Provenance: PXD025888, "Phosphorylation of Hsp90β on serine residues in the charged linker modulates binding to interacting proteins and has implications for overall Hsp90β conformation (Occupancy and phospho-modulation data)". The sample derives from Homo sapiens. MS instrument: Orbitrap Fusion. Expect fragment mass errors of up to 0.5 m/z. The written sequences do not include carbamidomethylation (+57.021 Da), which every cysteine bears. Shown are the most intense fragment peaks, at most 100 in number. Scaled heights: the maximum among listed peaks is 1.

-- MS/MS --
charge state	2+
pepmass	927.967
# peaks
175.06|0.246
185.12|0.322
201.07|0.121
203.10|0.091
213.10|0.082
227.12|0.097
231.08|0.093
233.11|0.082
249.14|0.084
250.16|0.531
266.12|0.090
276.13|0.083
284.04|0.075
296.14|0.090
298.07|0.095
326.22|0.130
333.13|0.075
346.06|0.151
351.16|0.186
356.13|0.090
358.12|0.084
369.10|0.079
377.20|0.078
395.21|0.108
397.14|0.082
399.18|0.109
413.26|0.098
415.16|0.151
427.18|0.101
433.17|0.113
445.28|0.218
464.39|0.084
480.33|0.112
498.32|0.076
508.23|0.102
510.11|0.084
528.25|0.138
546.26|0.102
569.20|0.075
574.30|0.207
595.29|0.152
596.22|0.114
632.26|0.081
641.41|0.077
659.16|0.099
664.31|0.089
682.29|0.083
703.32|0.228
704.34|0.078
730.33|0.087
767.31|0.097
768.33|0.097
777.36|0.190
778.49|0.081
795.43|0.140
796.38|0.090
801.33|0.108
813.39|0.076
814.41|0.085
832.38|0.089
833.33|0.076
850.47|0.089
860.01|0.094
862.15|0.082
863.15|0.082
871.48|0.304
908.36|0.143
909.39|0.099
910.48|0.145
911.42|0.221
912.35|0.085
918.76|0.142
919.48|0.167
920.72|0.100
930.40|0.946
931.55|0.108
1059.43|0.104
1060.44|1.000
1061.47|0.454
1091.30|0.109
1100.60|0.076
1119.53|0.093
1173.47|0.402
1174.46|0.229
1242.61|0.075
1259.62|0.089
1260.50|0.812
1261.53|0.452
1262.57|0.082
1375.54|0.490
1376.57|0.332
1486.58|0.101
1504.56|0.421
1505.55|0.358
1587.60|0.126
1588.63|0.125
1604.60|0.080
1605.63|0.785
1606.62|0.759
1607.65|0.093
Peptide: LK[Label:13C(6)15N(2)]TEDSLMPEEEFLR[Label:13C(6)15N(4)] (0.99)
Molecular formula: C68[13C]12H129N13[15N]6O28S
Intensity explained: 60%
Measured neutral mass: 1853.919 Da
Assigned peaks:
ion	m/z
y1	185.12
y2	298.07
y3	445.28
y4	574.30
y5	703.32
y6	832.38
y8	1060.44
y9	1173.47
y10	1260.50
y11	1375.54
y12	1504.56
y13	1605.63
y14^2	871.48
b2	250.16
b3	351.16
b4	480.33
b5	595.29
b6	682.29
b7	795.43
b11^2	641.41
y3-18	427.18
y7-18	911.42
y10-18	1242.61
y12-18	1486.58
b2-17	233.11
b3-18	333.13
b6-18	664.31
b7-18	777.36
b8-18	908.36
y5 13C	704.34
b7-18 13C	778.49
b7 13C	796.38
y8 13C	1061.47
y9 13C	1174.46
y10 13C	1261.53
y11 13C	1376.57
y12 13C	1505.55
y13 13C	1606.62